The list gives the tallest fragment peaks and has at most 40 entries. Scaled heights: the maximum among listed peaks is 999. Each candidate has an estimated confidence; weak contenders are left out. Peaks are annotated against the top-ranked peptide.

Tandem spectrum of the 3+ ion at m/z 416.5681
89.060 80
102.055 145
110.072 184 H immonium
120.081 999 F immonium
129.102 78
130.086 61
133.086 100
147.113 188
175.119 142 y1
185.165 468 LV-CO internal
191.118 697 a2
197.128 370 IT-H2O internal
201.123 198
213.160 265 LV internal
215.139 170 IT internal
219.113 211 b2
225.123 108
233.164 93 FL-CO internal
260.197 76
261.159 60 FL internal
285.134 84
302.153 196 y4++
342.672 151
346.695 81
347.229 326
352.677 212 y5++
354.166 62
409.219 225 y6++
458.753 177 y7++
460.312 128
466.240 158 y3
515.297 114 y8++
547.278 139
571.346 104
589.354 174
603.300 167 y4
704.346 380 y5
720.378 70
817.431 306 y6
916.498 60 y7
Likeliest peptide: AFLVITHYQR (prob. 0.99)
Modified residues: none
Precursor mass error: +0.2 ppm
Matched intensity: 71%
Backbone bonds with an ion: 7 of 9
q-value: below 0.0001
Observed mass: 1246.682 Da
Residues the ladder does not order: A1-F2, Y8-Q9

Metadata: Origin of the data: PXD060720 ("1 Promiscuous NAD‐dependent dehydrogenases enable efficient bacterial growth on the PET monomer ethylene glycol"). The origin of the sample is Paracoccus denitrificans SD1. Enzyme used for proteolysis: trypsin. Peptides were fragmented with HCD and the spectra were recorded on Orbitrap Exploris 480.